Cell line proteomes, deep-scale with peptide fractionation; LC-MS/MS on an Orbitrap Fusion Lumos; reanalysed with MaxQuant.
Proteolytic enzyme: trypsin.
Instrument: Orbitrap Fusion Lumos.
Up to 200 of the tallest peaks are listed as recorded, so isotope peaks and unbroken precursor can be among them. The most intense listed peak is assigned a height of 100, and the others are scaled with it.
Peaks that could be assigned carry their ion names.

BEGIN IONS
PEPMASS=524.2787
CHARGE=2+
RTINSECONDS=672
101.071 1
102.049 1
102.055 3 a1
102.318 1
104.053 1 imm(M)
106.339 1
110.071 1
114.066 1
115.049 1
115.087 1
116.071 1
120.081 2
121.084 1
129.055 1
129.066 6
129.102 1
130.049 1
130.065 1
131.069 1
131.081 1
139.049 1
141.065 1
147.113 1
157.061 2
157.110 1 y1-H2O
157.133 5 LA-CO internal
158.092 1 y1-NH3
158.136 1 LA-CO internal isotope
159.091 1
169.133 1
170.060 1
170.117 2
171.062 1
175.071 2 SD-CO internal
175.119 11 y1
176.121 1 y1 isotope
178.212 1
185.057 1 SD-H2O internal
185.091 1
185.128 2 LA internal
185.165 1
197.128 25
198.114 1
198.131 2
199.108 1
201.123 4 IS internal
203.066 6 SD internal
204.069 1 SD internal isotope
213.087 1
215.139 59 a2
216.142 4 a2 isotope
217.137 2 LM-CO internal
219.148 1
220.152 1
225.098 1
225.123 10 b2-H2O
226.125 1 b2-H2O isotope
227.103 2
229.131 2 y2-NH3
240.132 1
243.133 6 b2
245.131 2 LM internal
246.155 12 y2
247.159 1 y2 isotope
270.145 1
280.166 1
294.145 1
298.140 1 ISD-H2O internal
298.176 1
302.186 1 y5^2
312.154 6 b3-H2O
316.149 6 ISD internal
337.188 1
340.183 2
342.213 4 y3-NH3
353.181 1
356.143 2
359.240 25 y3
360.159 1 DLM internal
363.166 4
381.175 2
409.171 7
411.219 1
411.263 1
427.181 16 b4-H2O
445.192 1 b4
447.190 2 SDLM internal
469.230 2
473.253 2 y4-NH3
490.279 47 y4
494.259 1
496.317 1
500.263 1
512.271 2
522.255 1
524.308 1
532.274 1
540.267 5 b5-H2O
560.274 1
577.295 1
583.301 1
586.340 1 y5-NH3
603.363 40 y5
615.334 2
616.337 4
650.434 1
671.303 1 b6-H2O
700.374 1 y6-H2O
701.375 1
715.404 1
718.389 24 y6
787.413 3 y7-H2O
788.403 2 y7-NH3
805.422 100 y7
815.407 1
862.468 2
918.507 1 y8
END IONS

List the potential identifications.
EISDLMLAR
Confidence in the match: 99%